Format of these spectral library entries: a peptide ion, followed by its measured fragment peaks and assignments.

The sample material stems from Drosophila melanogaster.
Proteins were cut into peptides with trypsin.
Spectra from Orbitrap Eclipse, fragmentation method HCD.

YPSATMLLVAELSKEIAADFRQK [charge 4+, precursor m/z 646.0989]
803.431:100 "y14(2+)"
391.233:96
852.967:59 "y15(2+)"
909.509:57 "y16(2+)"
767.912:53 "y13(2+)"
181.615:45
703.393:41 "y12(2+)"
578.341:34 "y4"
835.440:33 "y7"
764.364:32 "b7"
714.387:30
629.373:27
877.445:26 "b8"
227.201:26
177.111:25
966.551:22
601.297:22 "int. PSATML"
171.138:20
693.368:20 "y5"
948.522:19 "y8"
201.123:19 "int. LS"
445.250:18
221.138:18
242.149:17
199.180:16 "int. LL-CO"
750.424:16
233.128:16 "a2"
239.148:15
958.882:15
639.139:15
1077.554:15
318.180:14
289.675:14 "y4(2+)"
247.129:14
261.123:14 "b2"
417.218:14 "int. ATML"
421.208:14
605.835:14
227.175:14 "int. LL"
717.568:13
Probability correct: 0.99

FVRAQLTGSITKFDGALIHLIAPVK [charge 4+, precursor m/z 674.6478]
960.533:100 "b9"
686.049:66 "b19(3+)"
777.497:60 "y7"
960.039:59 "b18(2+)"
640.439:55 "y6"
343.233:54 "y3"
389.253:49 "y7(2+)"
724.078:49 "b20(3+) iso1"
1073.608:46 "b10"
1174.656:44 "b11"
527.355:42 "y5"
903.500:41 "b17(2+)"
414.271:36 "y4"
723.743:33 "b20(3+)"
697.413:29 "y13(2+)"
785.117:29 "b22(3+)"
1045.613:27 "a10"
715.425:26 "b6"
761.449:26
811.983:23 "y15(2+)"
847.460:22 "b16(2+) iso1"
602.342:22 "b5"
942.514:21 "b9-H2O"
846.955:20 "b16(2+)"
652.349:18
810.398:18
760.431:18
817.475:18 "b23(3+)"
816.471:18 "b7"
534.251:17
715.860:17
590.304:16
659.319:16
647.335:16
1191.684:16
761.962:15
197.128:15 "int. PV"
800.912:15
873.493:15 "b8"
761.773:15
Probability correct: 0.99